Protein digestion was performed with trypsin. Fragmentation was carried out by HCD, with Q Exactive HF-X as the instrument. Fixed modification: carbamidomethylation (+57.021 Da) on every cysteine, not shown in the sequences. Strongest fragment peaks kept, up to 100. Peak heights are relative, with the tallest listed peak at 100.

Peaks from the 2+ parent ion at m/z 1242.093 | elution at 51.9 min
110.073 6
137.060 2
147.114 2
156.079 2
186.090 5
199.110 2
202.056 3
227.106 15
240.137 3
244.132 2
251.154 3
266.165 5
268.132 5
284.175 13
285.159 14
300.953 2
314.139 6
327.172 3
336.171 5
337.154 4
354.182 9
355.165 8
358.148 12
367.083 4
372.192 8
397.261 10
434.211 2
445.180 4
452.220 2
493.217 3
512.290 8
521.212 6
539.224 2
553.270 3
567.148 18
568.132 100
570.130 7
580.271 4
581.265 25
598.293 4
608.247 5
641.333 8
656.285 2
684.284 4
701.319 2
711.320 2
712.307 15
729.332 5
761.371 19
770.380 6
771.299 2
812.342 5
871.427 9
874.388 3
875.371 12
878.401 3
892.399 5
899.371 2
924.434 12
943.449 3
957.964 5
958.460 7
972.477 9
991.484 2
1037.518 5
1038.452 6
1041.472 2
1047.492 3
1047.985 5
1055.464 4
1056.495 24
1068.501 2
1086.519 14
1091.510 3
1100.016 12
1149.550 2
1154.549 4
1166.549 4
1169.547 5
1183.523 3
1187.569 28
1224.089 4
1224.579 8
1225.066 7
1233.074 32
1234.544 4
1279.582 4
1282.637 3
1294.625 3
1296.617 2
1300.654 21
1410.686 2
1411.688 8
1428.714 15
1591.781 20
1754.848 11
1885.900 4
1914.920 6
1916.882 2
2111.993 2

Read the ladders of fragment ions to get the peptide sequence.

Precursor m/z = 1242.093, charge = 2+, neutral mass = 2482.171 Da.

y ions read from the C-terminal end; the starting point is water plus a proton (19.018):
y1 147.114: +128.096 = K
y2 284.175: +137.061 = H
y3 397.261: +113.086 = L/I
y4 512.290: +115.029 = D
y5 641.333: +129.043 = E
y6 770.380: +129.047 = E
y7 871.427: +101.047 = T
y8 972.477: +101.050 = T
y9 1086.519: +114.042 = N
y10 1187.569: +101.050 = T
y11 1300.654: +113.085 = L/I
y12 1428.714: +128.060 = Q
y13 1591.781: +163.067 = Y
y14 1754.848: +163.067 = Y
y15 1885.900: +131.052 = M
y17 2111.993: +226.093 = a gap consistent with E + P
Delta mass, final y ion to intact peptide (MH+): 371.19 = a gap, not read here

From a start of one proton (1.007), the b ions read from the N-terminal end:
b2 186.090: +185.083 = a gap consistent with A + N, or G + Q
b3 285.159: +99.069 = V
b4 372.192: +87.033 = S
b6 598.293: +226.101 = a gap consistent with E + P
b7 729.332: +131.039 = M
b8 892.399: +163.067 = Y
b9 1055.464: +163.065 = Y
b10 1183.523: +128.059 = Q
b11 1296.617: +113.094 = L/I

Together the steps give <gap 185.083>VS<gap 226.101>MYYQLTNTTEEDLHK, with each open stretch written as its mass. Read L as L or I.

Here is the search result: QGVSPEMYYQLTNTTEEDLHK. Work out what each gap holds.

The gap of 185.083 is QG, calculated 185.080.
The gap of 226.101 is PE, calculated 226.095.
The whole peptide comes to 2482.132 Da, against 2482.171 measured.

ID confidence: secure
What each peak is:
110.073 immonium H
147.114 y1
186.090 b2
199.110 int(PE-CO)
227.106 int(PE)
244.132 int(GVS)
251.154 int(LH)
266.165 y2-H2O
268.132 b3-NH3
284.175 y2
285.159 b3
314.139 int(SPE)
354.182 b4-H2O
355.165 b4-NH3
358.148 int(PEM)
372.192 b4
397.261 y3
445.180 int(SPEM)
452.220 b5-NH3
512.290 y4
521.212 int(PEMY)
581.265 b6-NH3
598.293 b6
641.333 y5
684.284 int(PEMYY)
711.320 b7-H2O
712.307 b7-NH3
729.332 b7
770.380 y6
812.342 int(PEMYYQ)
871.427 y7
874.388 b8-H2O
875.371 b8-NH3
892.399 b8
943.449 y15 2+
972.477 y8
1047.492 y17-H2O 2+
1047.985 y17-NH3 2+
1055.464 b9
1056.495 y17 2+
1068.501 y9-H2O
1086.519 y9
1091.510 y18-NH3 2+
1100.016 y18 2+
1149.550 y19 2+
1183.523 b10
1187.569 y10
1233.074 precursor-H2O 2+
1279.582 b11-NH3
1282.637 y11-H2O
1296.617 b11
1300.654 y11
1411.688 y12-NH3
1428.714 y12
1591.781 y13
1754.848 y14
1885.900 y15
2111.993 y17